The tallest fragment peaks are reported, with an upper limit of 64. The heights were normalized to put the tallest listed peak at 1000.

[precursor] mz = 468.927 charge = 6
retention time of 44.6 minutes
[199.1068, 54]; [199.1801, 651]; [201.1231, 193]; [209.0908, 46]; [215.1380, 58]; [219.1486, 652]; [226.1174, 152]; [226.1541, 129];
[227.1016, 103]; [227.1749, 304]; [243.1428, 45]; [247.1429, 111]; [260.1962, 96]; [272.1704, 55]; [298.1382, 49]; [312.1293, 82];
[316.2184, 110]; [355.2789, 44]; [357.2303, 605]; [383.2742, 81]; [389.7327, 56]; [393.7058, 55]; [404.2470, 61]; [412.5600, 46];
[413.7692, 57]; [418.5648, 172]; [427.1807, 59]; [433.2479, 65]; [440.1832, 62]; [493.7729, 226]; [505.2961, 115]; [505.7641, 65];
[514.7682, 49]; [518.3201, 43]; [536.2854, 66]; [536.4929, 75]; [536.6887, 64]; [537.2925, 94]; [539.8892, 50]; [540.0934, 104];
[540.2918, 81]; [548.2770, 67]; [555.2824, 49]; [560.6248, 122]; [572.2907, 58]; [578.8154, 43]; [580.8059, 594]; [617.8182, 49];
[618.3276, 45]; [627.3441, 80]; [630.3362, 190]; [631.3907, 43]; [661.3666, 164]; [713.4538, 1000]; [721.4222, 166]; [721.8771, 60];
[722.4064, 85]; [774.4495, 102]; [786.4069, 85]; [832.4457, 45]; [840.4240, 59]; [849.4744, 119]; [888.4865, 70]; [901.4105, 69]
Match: LLRIYDLNKPEAEPKEISGHTSGIK
Chance of being right: 90%
Calculated mass: 2807.5181 Da
Share of listed intensity explained: 27%
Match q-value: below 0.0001
Residues whose order the peaks leave open: I4-D6, L7-K9, P10-E13, E16-I17, S18-H20, S22-G23, I24-K25
Marked peaks: 199.1801 (a2) | 227.1749 (b2) | 260.1962 (y2) | 298.1382 (internal PEA) | 355.2789 (a3) | 383.2742 (b3) | 393.7058 (y8^2+) | 404.2470 (y4) | 418.5648 (y12^3+) | 427.1807 (internal PEAE) | 505.2961 (y5) | 505.7641 (y10-H2O^2+) | 514.7682 (y10^2+) | 548.2770 (internal RIYD) | 560.6248 (y16^3+) | 578.8154 (y11^2+) | 627.3441 (y12^2+) | 774.4495 (b6) | 786.4069 (y8) | 840.4240 (y16^2+)

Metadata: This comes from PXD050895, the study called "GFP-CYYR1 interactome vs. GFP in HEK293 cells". Material from Homo sapiens was analysed. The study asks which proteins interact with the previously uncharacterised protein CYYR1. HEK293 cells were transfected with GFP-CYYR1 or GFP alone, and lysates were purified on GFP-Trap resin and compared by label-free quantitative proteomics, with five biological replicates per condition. Conditions of this sample: strain: HEK293; material: cell lysate; extract: GFP-Trap affinity pull-down. Digestion: trypsin. Instrument used: Q Exactive HF-X. Fragmentation used: HCD.